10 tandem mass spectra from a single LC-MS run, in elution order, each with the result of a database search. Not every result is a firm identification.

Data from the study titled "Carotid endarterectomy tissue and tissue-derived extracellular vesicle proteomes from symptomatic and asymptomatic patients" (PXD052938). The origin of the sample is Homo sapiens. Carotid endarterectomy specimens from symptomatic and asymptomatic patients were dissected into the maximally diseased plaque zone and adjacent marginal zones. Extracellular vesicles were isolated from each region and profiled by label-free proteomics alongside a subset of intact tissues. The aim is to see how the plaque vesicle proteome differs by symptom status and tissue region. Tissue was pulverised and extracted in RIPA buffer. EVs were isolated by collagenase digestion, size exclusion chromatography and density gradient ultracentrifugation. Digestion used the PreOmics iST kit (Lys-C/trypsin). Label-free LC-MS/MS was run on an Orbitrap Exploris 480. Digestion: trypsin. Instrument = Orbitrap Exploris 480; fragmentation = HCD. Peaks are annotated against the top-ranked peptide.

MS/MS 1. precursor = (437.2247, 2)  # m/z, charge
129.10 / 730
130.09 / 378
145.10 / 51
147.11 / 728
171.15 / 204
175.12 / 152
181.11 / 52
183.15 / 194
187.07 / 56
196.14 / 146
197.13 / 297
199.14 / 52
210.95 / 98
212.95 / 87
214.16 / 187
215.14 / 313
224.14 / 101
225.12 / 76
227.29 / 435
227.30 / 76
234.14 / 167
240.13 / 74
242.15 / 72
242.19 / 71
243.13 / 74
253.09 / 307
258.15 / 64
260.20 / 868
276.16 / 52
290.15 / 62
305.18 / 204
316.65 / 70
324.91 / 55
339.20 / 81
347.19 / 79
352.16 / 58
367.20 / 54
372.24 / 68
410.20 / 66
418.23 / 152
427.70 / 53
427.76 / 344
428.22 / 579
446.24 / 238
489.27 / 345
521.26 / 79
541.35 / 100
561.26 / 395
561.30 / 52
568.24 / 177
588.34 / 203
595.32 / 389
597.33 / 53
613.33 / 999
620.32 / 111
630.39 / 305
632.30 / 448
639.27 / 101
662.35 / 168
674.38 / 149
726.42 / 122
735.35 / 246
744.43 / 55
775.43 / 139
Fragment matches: 175.12 (y1 +R), 290.15 (y2 +D), 446.24 (y4 +GV), 561.26 (y5 +N(deam)), 632.30 (y6 +A), 316.65 (y6(2+)), 242.15 (b2 +QL), 224.14 (b2-H2O), 225.12 (b2-NH3), 410.20 (b4-H2O), 214.16 (a2)
Call: QLAN(deam)GVDR (confidence 0.99)
Precursor mass error: -0.4 ppm

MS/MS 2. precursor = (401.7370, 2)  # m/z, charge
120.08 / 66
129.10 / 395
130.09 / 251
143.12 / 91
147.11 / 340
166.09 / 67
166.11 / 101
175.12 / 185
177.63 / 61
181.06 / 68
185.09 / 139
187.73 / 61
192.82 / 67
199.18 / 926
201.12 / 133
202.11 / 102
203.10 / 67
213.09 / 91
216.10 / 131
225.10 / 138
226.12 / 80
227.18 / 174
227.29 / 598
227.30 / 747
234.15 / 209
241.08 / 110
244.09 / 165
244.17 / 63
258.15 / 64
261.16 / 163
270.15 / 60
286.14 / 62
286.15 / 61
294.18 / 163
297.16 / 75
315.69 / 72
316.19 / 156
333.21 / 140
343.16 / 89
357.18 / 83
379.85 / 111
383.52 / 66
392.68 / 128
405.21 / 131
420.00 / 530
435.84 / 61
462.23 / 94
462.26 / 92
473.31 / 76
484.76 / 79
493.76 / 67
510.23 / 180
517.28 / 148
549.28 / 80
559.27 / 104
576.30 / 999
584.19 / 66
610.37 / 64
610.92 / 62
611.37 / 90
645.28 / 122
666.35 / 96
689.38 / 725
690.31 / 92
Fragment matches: 147.11 (y1 +K), 261.16 (y2 +N), 576.30 (y5 +SDI), 689.38 (y6 +I), 227.18 (b2 +LI), 129.10 (y1-H2O), 130.09 (y1-NH3), 559.27 (y5-NH3), 199.18 (a2), 343.16 (DIN internal)
Call: LISDINK (confidence 0.50); or IINEVSK (confidence 0.10); or something unlisted (confidence 0.40)
Different peptides fit this precursor.

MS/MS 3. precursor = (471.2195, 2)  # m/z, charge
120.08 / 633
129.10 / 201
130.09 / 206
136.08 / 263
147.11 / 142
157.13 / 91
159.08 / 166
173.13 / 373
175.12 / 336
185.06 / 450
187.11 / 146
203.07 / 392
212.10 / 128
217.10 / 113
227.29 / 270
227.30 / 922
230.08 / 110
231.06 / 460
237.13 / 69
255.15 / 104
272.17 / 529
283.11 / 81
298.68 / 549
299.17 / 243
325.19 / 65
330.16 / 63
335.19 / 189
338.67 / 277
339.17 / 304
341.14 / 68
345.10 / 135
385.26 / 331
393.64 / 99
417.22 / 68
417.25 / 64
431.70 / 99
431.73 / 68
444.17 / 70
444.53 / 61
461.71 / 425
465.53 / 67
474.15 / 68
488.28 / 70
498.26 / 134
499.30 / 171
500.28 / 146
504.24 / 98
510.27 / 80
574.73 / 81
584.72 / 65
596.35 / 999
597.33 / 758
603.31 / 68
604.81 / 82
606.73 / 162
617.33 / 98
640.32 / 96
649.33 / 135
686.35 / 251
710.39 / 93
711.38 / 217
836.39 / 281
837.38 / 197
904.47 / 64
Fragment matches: 175.12 (y1 +R), 272.17 (y2 +P), 385.26 (y3 +L), 500.28 (y4 +N(deam)), 597.33 (y5 +P), 299.17 (y5(2+)), 711.38 (y6 +N), 231.06 (b2 +DD), 345.10 (b3 +N), 255.15 (y2-NH3), 203.07 (a2)
Call: DDNPN(deam)LPR (confidence 0.80); or DDN(deam)PNLPR (confidence 0.15)
The fragments leave the site open.

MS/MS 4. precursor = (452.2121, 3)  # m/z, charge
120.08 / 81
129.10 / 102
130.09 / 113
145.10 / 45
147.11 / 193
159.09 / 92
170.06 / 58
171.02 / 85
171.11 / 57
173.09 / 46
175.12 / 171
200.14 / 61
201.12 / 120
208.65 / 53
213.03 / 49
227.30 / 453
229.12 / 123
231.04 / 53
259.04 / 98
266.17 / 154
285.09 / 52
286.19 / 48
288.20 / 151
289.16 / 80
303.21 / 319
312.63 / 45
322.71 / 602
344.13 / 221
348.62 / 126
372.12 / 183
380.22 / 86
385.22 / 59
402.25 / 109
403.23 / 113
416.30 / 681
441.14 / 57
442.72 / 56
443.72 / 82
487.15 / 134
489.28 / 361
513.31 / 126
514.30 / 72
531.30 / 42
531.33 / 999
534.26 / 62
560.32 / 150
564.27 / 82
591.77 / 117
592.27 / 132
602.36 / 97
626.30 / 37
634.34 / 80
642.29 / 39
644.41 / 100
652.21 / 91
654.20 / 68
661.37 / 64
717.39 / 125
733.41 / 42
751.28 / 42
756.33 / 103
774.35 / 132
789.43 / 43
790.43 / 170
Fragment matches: 175.12 (y1 +R), 289.16 (y2 +N), 402.25 (y3 +L), 489.28 (y4 +S), 560.32 (y5 +A), 534.26 (y10(2+)), 591.77 (y11(2+) +D), 642.29 (y12(2+) +T), 173.09 (b2 +AT), 385.22 (y3-NH3), 145.10 (a2), 592.27 (y11(2+)+i)
Call: ATDAEADVASLNR with a sodium ion in place of a proton (+21.982 Da) (unlocalised) (confidence 0.40); or something unlisted (confidence 0.60)

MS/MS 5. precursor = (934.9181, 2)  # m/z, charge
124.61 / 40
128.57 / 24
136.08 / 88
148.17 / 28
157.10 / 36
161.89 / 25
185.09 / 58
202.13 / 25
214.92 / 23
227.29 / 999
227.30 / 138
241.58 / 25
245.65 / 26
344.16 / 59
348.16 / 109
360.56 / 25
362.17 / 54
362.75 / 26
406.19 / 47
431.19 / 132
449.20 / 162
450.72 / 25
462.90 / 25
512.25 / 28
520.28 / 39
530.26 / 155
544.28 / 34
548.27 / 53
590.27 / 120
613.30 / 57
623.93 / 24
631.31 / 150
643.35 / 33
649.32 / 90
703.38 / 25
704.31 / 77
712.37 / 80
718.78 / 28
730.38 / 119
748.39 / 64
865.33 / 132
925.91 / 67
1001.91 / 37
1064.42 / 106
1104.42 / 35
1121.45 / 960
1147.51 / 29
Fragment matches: 406.19 (y3 +AC(cam)R), 590.27 (y5 +PS), 865.33 (y7 +C(cam)N(deam)), 1064.42 (y9 +QA), 1121.45 (y10 +G), 185.09 (b2 +SP), 348.16 (b3 +Y), 449.20 (b4 +T), 548.27 (b5 +V), 649.32 (b6 +T), 748.39 (b7 +V), 1104.42 (y10-NH3), 431.19 (b4-H2O), 530.26 (b5-H2O), 631.31 (b6-H2O), 730.38 (b7-H2O), 1147.51 (b11-NH3), 157.10 (a2), 520.28 (a5), 925.91 (prec-H2O(2+)), 344.16 (PYT-H2O internal), 362.17 (PYT internal), 136.08 (immonium Y)
Call: SPYTVTVGQAC(cam)N(deam)PSAC(cam)R (confidence 0.75); or SPYTVTVGQ(deam)AC(cam)NPSAC(cam)R (confidence 0.20)
The fragments leave the site open.

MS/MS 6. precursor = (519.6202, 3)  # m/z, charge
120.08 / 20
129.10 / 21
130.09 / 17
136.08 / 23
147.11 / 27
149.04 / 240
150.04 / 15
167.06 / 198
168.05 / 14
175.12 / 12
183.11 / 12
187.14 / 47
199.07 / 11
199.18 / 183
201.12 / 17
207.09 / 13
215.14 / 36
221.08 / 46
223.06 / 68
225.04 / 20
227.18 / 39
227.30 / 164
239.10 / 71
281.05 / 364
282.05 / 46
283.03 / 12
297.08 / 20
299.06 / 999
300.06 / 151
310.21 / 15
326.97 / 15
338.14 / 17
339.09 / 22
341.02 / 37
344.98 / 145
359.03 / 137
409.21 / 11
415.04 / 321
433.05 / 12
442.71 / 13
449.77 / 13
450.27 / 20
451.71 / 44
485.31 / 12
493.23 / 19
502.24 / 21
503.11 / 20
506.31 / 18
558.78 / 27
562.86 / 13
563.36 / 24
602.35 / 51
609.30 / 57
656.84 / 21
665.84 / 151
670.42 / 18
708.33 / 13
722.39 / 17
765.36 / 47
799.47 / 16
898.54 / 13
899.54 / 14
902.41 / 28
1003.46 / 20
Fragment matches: nothing assigned
Call: unassigned

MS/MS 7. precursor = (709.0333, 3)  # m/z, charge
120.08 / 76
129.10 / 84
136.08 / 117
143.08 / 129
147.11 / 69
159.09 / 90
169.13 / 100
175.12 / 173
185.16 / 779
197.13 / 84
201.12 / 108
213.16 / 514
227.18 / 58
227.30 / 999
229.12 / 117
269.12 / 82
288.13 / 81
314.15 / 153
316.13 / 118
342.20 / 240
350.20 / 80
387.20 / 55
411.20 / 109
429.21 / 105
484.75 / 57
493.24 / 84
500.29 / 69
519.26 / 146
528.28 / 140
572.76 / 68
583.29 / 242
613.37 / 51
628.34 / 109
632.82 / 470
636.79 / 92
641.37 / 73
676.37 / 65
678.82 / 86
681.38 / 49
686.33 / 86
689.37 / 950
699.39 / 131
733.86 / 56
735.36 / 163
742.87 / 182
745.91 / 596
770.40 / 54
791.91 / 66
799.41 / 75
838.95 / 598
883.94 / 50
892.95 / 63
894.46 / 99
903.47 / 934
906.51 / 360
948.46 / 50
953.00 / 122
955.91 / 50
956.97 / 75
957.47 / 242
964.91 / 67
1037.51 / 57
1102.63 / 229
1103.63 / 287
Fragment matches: 175.12 (y1 +R), 387.20 (y3 +PD), 699.39 (y6 +VGR), 350.20 (y6(2+)), 572.76 (y10(2+)), 636.79 (y11(2+) +Q), 686.33 (y12(2+) +V), 742.87 (y13(2+) +I), 799.41 (y14(2+) +I), 956.97 (y16(2+) +EW), 213.16 (b2 +LV), 342.20 (b3 +E), 528.28 (b4 +W), 641.37 (b5 +I), 583.29 (y5-NH3), 681.38 (y6-H2O), 733.86 (y13-H2O(2+)), 883.94 (y15-NH3(2+)), 948.46 (y16-NH3(2+)), 185.16 (a2), 500.29 (a4), 613.37 (a5), 411.20 (EWI-H2O internal), 429.21 (EWI internal), 159.09 (immonium W)
Call: LVEWIIVQC(cam)GP(ox)DVGRPDR (confidence 0.70); or something unlisted (confidence 0.30)

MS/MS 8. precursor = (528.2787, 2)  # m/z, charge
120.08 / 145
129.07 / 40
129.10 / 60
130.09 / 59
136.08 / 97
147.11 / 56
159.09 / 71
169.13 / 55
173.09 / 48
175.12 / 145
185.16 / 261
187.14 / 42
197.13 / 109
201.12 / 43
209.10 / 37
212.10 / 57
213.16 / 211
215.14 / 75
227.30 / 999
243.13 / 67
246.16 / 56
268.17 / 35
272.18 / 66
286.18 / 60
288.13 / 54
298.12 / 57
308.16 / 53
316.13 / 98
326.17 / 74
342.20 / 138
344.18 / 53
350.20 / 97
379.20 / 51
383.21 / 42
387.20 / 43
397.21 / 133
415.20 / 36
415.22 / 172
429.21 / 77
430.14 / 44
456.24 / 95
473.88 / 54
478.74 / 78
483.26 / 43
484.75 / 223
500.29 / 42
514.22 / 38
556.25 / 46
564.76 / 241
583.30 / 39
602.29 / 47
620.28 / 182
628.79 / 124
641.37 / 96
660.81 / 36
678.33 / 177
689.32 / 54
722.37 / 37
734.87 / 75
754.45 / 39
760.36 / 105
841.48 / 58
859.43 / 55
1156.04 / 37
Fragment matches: 175.12 (y1 +R), 246.16 (y2 +A), 602.29 (y6), 689.32 (y7 +S), 760.36 (y8 +A), 859.43 (y9 +V), 478.74 (y10(2+) +P), 197.13 (b2 +VP), 169.13 (a2)
Call: VPVASPSGDAR (confidence 0.90)
Precursor mass error: +2.0 ppm

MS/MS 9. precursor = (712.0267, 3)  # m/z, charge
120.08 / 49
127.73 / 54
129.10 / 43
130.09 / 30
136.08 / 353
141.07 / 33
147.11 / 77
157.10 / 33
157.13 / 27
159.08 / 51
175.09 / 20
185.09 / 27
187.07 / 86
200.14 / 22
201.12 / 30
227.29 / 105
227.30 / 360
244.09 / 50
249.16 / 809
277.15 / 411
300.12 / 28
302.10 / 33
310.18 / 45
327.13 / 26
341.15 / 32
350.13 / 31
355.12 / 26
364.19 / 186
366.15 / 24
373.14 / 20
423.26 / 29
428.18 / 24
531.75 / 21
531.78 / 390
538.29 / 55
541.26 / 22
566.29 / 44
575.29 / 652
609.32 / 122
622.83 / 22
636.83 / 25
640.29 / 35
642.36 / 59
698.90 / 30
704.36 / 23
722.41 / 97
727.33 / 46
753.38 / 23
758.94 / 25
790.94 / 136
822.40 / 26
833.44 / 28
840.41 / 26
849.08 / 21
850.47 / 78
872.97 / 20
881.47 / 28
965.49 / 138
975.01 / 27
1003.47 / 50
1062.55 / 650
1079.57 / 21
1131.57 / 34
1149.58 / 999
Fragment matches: 147.11 (y1 +K), 881.47 (y14(2+)), 187.07 (b2 +AD), 244.09 (b3 +G), 373.14 (b4 +E), 129.10 (y1-H2O), 130.09 (y1-NH3), 790.94 (y13-H2O(2+)), 872.97 (y14-NH3(2+)), 965.49 (y16-H2O(2+)), 355.12 (b4-H2O), 159.08 (a2), 136.08 (immonium Y)
Call: ADGEYWLGLQNM(diox)HLLTLK (confidence 0.20); or ADGEYW(diox)LGLQNMHLLTLK (confidence 0.10); or something unlisted (confidence 0.70)
The fragments leave the site open.

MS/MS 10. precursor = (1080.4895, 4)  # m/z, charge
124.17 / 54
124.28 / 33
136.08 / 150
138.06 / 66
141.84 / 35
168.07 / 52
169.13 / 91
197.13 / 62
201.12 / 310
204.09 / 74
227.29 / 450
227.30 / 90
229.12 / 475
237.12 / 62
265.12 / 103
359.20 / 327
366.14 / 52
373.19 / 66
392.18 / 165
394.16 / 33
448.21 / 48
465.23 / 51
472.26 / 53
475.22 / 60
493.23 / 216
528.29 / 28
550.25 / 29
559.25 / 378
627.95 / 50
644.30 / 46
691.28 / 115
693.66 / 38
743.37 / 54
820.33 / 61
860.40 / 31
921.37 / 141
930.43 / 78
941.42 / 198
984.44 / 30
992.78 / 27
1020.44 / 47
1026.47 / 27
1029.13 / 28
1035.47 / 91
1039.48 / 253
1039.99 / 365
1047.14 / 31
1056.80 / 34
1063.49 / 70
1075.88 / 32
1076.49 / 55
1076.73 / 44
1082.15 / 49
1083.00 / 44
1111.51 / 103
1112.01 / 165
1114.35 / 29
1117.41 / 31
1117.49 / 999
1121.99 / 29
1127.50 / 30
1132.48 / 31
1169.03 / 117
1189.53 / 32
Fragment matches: nothing assigned
Call: unknown